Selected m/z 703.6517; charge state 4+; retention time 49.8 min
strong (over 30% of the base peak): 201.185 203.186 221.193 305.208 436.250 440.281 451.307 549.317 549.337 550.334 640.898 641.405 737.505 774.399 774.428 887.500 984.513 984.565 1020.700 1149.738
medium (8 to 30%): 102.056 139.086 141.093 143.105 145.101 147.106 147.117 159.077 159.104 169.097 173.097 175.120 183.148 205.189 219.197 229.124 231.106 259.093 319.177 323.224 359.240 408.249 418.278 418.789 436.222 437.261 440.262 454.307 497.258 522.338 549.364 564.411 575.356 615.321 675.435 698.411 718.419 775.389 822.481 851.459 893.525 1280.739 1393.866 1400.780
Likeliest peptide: [iTRAQ8plex]-K[iTRAQ8plex]VALEMLFTGEPISAQEALR
P(correct): 99%
Modifications: an iTRAQ 8-plex tag on the N-terminus and an iTRAQ 8-plex tag on K1
Elemental formula: C112[13C]14H211N31[15N]2O36S
Theoretical neutral mass: 2810.5826 Da
Intensity explained: 30%
Bonds covered: 12 of 19
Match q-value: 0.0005
From protein: Enoyl-CoA hydratase domain-containing protein 3, mitochondrial (Echdc3, Q9D7J9)
Position in protein: 197-216
Residues whose order the peaks leave open: F8-E11, S14-E17, A18-L19
Interpreted peaks: 102.056 immonium E, 175.120 y1, 359.240 y3, 418.789 b2++, 454.307 b3++, 640.898 b6++, 641.405 b6++ iso1, 737.505 b1, 774.399 y7, 887.500 y8, 984.565 y9, 1020.700 b4, 1149.738 b5, 1393.866 b7

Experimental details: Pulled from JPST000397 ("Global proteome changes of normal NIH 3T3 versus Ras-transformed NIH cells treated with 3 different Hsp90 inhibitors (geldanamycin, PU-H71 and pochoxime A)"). Taxonomy: Mus musculus. Sample conditions: material: cultured fibroblast cells; time: 24 h treatment; medium: DMEM with 10% fetal bovine serum; mixed in run: normal NIH-3T3 and Ras-transformed NIH-3T3 cells treated with vehicle (DMSO), geldanamycin, PU-H71 or pochoxime A. enzyme=trypsin. What were the spectra measured on? TripleTOF 5600.